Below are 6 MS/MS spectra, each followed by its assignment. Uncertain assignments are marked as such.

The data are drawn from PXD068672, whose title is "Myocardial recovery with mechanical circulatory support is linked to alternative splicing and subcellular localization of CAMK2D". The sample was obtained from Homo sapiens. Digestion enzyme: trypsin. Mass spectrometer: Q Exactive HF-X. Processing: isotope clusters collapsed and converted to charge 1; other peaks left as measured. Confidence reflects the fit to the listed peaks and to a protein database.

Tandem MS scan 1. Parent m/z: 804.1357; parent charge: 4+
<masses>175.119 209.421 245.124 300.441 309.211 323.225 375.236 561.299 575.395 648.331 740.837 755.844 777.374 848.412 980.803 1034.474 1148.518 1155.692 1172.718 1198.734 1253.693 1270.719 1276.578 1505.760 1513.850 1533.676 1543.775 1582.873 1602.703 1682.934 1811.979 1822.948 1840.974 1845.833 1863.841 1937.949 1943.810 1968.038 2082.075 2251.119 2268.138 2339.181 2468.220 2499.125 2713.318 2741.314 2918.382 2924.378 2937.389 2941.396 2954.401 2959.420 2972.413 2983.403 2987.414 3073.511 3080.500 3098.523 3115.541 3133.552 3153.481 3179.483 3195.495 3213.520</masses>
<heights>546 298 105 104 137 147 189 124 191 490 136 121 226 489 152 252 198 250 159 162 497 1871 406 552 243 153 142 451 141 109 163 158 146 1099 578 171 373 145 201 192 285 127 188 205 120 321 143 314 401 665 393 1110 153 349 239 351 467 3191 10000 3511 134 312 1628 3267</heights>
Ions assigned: 175.12 [y1 +R]; 375.24 [y3 +LS]; 561.30 [y5 +GE]; 648.33 [y6 +S]; 777.37 [y7 +E]; 848.41 [y8 +A]; 1034.47 [y10 +GE]; 1148.52 [y11 +N]; 1276.58 [y13 +GA]; 1533.68 [y15 +QE]; 1943.81 [y18 +SRS(ph)]; 309.21 [b2++ +(tmtpro)-RR]; 1155.69 [b8]; 1270.72 [b9 +D]; 1513.85 [b11 +SR]; 1937.95 [b14 +S(ph)QE]; 245.12 [y2-NH3]; 1602.70 [y16-H3PO4]; 1845.83 [y18-H3PO4]; 2499.13 [y25-H3PO4]; 1253.69 [b9-NH3]; 1582.87 [b12-H3PO4]; 1968.04 [b16-H3PO4]; 2082.08 [b17-H3PO4]; 2268.14 [b19-H3PO4]; 2339.18 [b20-H3PO4]; 2468.22 [b21-H3PO4]; 2741.31 [b24-H3PO4]; 3213.52 [p]
Interpretation: (tmtpro)-RRPGAALEDSRS(ph)QEGANGEAESGELSR
How sure: high
Lower-ranked matches: n/a
Modifications: a TMTpro tag on the N-terminus and phosphorylation on S12
Chemical formula: C119[13C]7H211N42[15N]2O52P
Error: +0.1 ppm
Matched intensity: 33%
Bonds covered: 14 of 26
Neutral mass: 3212.514 Da

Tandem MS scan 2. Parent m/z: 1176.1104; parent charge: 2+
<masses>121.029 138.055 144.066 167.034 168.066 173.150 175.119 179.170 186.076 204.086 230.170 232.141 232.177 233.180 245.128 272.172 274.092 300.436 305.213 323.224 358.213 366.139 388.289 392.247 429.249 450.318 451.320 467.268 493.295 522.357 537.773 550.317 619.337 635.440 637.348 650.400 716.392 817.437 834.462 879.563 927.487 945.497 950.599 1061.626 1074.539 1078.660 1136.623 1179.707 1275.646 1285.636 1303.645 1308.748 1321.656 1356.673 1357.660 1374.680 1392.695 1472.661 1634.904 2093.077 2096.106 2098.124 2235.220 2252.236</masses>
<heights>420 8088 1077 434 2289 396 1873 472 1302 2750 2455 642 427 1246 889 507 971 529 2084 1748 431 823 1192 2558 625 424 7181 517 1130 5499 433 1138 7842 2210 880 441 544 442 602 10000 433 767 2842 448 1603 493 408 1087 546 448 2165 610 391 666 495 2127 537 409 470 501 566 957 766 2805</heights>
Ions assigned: 451.32 [y1 +K(tmtpro)]; 522.36 [y2 +A]; 635.44 [y3 +I]; 879.56 [y5 +PF]; 950.60 [y6 +A]; 1078.66 [y7 +Q]; 1179.71 [y8 +T]; 1308.75 [y9 +E]; 1634.90 [y12 +PTQ]; 392.25 [b1 +(tmtpro)-S]; 493.30 [b2 +T]; 550.32 [b3 +G]; 1472.66 [b11]; 1061.63 [y7-NH3]; 619.34 [b4-H3PO4]; 716.39 [b5-H3PO4]; 817.44 [b6-H3PO4]; 945.50 [b7-H3PO4]; 1074.54 [b8-H3PO4]; 1303.65 [b10-H3PO4]; 1374.68 [b11-H3PO4]; 245.13 [internal-PF]; 358.21 [internal-PFI]; 429.25 [internal-APFI]; 305.21 [tag ion]
Interpretation: (tmtpro)-STGS(ph)PTQETQAPFIAK(tmtpro)
How sure: moderate
Lower-ranked matches: (tmtpro)-STGSPT(ph)QETQAPFIAK(tmtpro) [very low]
Localization is not certain.
Neutral mass: 2350.206 Da

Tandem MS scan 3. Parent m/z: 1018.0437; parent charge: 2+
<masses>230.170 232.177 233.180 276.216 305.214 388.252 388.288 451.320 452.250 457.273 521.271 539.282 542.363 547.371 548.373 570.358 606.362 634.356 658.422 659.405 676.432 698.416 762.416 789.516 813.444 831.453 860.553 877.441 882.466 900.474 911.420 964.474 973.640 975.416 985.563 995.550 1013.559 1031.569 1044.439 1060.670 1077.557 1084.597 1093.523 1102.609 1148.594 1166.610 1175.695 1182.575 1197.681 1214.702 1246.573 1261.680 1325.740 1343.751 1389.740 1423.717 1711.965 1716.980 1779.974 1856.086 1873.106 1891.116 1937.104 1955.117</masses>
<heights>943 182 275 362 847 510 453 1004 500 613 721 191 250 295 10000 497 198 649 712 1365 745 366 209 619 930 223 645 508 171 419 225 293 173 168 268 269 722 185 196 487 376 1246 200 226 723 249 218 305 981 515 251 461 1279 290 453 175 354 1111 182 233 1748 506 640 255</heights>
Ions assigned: 451.32 [y1 +K(tmtpro)]; 548.37 [y2 +P]; 676.43 [y3 +Q]; 789.52 [y4 +L]; 860.55 [y5 +A]; 973.64 [y6 +L]; 1060.67 [y7 +S]; 1175.70 [y8 +D]; 452.25 [b1 +(tmtpro)-M(ox)]; 975.42 [b5]; 1246.57 [b8 +SLA]; 658.42 [y3-H2O]; 659.41 [y3-NH3]; 521.27 [b2-H3PO4]; 634.36 [b3-H3PO4]; 762.42 [b4-H3PO4]; 877.44 [b5-H3PO4]; 911.42 [b5-CH4SO]; 964.47 [b6-H3PO4]; 1044.44 [b6-H2O]; 1077.56 [b7-H3PO4]; 1148.59 [b8-H3PO4]; 1182.58 [b8-CH4SO]; 1261.68 [b9-H3PO4]; 1389.74 [b10-H3PO4]; 1423.72 [b10-CH4SO]; 305.21 [tag ion]
Interpretation: (tmtpro)-M(ox)S(ph)IQDSLALQPK(tmtpro)
How sure: very high
Lower-ranked matches: n/a
Modifications: a TMTpro tag on the N-terminus, oxidation on M1, phosphorylation on S2 and a TMTpro tag on K12
Chemical formula: C73[13C]14H150N17[15N]4O29PS
Error: +0.5 ppm
Matched intensity: 56%
Bonds covered: 9 of 11
Neutral mass: 2034.073 Da

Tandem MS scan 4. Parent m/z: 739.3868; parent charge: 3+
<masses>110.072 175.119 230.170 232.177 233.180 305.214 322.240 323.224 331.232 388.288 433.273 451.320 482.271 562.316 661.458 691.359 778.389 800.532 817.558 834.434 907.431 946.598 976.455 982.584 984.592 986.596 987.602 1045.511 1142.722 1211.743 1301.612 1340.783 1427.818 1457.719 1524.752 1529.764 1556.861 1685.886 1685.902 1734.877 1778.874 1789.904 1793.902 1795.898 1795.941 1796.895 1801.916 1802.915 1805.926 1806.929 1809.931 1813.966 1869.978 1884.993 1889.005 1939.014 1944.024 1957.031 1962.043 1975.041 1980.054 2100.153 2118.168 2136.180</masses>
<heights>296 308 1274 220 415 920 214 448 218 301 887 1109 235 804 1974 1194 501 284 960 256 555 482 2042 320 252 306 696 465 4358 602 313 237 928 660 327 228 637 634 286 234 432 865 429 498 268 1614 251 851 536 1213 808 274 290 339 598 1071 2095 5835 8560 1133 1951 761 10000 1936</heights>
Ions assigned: 451.32 [y1 +K(tmtpro)]; 661.46 [y3 +PL]; 331.23 [y3++]; 817.56 [y4 +R]; 946.60 [y5 +E]; 1142.72 [y7 +PV]; 433.27 [b1 +(tmtpro)-Q]; 562.32 [b2 +E]; 691.36 [b3 +E]; 778.39 [b4 +S]; 907.43 [b5 +E]; 800.53 [y4-NH3]; 1211.74 [y8-H3PO4]; 1340.78 [y9-H3PO4]; 1427.82 [y10-H3PO4]; 1556.86 [y11-H3PO4]; 1685.90 [y12-H3PO4]; 976.46 [b6-H3PO4]; 1301.61 [b9-H3PO4]; 1457.72 [b10-H3PO4]; 834.43 [b12-H3PO4++]; 482.27 [internal-PVER]; 305.21 [tag ion]
Interpretation: (tmtpro)-QEESES(ph)PVERPLK(tmtpro)
How sure: very high
Lower-ranked matches: n/a
Modifications: a TMTpro tag on the N-terminus, phosphorylation on S6 and a TMTpro tag on K13
Chemical formula: C80[13C]14H157N20[15N]4O34P
Error: +0.1 ppm
Matched intensity: 29%
Bonds covered: 10 of 12
Neutral mass: 2215.139 Da

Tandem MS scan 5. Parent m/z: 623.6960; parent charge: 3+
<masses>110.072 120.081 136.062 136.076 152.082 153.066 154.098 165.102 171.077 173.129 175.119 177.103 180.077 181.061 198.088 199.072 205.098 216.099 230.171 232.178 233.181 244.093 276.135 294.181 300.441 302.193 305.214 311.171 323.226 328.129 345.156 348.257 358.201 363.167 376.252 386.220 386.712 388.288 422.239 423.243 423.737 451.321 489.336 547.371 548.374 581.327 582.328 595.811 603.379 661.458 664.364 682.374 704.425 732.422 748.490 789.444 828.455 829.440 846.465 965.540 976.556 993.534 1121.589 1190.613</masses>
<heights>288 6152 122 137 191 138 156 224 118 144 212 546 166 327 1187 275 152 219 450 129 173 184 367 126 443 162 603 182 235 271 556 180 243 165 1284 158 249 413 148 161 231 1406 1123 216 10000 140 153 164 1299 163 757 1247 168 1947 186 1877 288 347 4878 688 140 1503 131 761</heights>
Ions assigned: 451.32 [y1 +K(tmtpro)]; 548.37 [y2 +P]; 661.46 [y3 +I]; 748.49 [y4 +S]; 376.25 [b1 +(tmtpro)-A]; 489.34 [b2 +L]; 603.38 [b3 +N]; 732.42 [b4 +E]; 789.44 [b5 +G]; 846.47 [b6 +G]; 993.53 [b7 +F]; 1121.59 [b8 +Q]; 828.46 [b6-H2O]; 829.44 [b6-NH3]; 1190.61 [b9-H2O]; 348.26 [a1]; 704.43 [a4]; 965.54 [a7]; 177.10 [internal-GF-CO]; 198.09 [internal-QS-H2O]; 205.10 [internal-GF]; 216.10 [internal-QS]; 244.09 [internal-NE]; 276.14 [internal-FQ]; 345.16 [internal-FQS-H2O]; 363.17 [internal-FQS]; 120.08 [imm. F]; 305.21 [tag ion]
Interpretation: (tmtpro)-ALNEGGFQSIPK(tmtpro)
How sure: very high
Lower-ranked matches: n/a
Modifications: a TMTpro tag on the N-terminus and a TMTpro tag on K12
Chemical formula: C72[13C]14H139N17[15N]4O24
Error: +0.5 ppm
Matched intensity: 81%
Bonds covered: 11 of 11
Neutral mass: 1868.066 Da

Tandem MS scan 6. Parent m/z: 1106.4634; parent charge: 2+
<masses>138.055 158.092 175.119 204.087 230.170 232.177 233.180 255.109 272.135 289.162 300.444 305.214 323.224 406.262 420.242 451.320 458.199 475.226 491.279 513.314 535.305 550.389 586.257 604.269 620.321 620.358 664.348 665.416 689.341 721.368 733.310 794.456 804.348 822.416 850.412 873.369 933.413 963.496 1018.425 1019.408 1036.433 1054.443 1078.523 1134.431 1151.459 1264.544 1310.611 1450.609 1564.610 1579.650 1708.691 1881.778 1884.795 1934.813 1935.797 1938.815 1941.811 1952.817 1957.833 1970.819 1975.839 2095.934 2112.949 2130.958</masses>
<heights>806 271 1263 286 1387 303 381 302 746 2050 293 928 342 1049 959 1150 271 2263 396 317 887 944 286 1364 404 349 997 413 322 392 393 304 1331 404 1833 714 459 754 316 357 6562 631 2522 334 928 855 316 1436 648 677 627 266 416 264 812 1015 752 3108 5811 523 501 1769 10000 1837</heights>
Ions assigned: 175.12 [y1 +R]; 289.16 [y2 +N]; 475.23 [y4 +GE]; 604.27 [y5 +E]; 733.31 [y6 +E]; 804.35 [y7 +A]; 406.26 [b1 +(tmtpro)-T]; 535.31 [b2 +E]; 664.35 [b3 +E]; 721.37 [b4 +G]; 850.41 [b5 +E]; 963.50 [b6 +I]; 1078.52 [b7 +D]; 158.09 [y1-NH3]; 272.14 [y2-NH3]; 458.20 [y4-NH3]; 586.26 [y5-H2O]; 873.37 [y8-H3PO4]; 1036.43 [y9-H3PO4]; 1151.46 [y10-H3PO4]; 1264.54 [y11-H3PO4]; 1450.61 [y13-H3PO4]; 1579.65 [y14-H3PO4]; 1708.69 [y15-H3PO4]; 1310.61 [b9-H3PO4]; 822.42 [a5]; 305.21 [tag ion]
Interpretation: (tmtpro)-TEEGEIDYS(ph)AEEGENR
How sure: very high
Lower-ranked matches: n/a
Modifications: a TMTpro tag on the N-terminus and phosphorylation on S9
Chemical formula: C81[13C]7H136N21[15N]2O41P
Error: -2.5 ppm
Matched intensity: 45%
Bonds covered: 13 of 15
Neutral mass: 2210.912 Da